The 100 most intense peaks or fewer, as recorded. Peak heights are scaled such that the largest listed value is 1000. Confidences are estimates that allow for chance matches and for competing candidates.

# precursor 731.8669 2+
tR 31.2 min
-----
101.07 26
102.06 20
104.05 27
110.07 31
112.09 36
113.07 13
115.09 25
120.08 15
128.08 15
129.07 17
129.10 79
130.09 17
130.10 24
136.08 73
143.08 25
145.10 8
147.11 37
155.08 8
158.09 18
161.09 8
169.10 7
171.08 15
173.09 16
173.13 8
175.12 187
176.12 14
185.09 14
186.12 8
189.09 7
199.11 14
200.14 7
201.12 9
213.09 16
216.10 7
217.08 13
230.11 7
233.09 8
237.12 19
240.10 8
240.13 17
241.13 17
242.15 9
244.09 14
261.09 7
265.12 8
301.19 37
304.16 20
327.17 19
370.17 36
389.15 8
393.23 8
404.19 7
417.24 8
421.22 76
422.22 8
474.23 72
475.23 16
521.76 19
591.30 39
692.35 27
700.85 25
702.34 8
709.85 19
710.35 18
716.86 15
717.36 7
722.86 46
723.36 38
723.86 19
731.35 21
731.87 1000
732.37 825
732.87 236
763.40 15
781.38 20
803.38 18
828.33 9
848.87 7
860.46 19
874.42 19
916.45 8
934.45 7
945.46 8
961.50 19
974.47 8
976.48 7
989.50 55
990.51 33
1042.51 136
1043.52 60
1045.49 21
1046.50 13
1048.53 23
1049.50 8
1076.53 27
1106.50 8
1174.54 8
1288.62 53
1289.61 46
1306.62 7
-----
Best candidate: YTRPAASLESPDR
Reliability: confident
PTMs: none
Elemental formula: C62H99N19O22
Calculated mass: 1461.7212 Da
Precursor error: -1.3 ppm
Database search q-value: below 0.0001
Source protein: DNA replication licensing factor Mcm6 (Mcm6, Q9V461)
Residues whose order the peaks leave open: Y1-T2, S7-L8, P11-D12
Labelled peaks: 175.12 y1, 474.23 y4, 803.38 y7, 874.42 y8, 945.46 y9, 1042.51 y10, 521.76 y10^2, 265.12 b2, 421.22 b3, 860.46 b8, 989.50 b9, 1076.53 b10, 1288.62 b12, 158.09 y1-NH3, 370.17 y3-NH3, 591.30 y11-NH3^2, 404.19 b3-NH3, 237.12 a2, 393.23 a3, 722.86 precursor-H2O^2, 731.87 precursor^2, 115.09 int AA-CO, 143.08 int AA, 169.10 int PA, 173.13 int SL-CO, 185.09 int SP, 189.09 int ES-CO, 201.12 int SL, 213.09 int PD, 217.08 int ES, 230.11 int AAS, 240.13 int PAA, 327.17 int PAAS, 102.06 immonium E, 112.09 immonium R-NH3, 136.08 immonium Y, 176.12 y1 13C, 422.22 b3 13C, 475.23 y4 13C, 723.36 precursor-H2O^2 13C, 732.37 precursor^2 13C, 732.87 precursor^2 13C2, 990.51 b9 13C, 1043.52 y10 13C, 1289.61 b12 13C

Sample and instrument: This sample is of Drosophila melanogaster origin. Proteolysis was carried out with trypsin. Instrument: Q Exactive, HCD.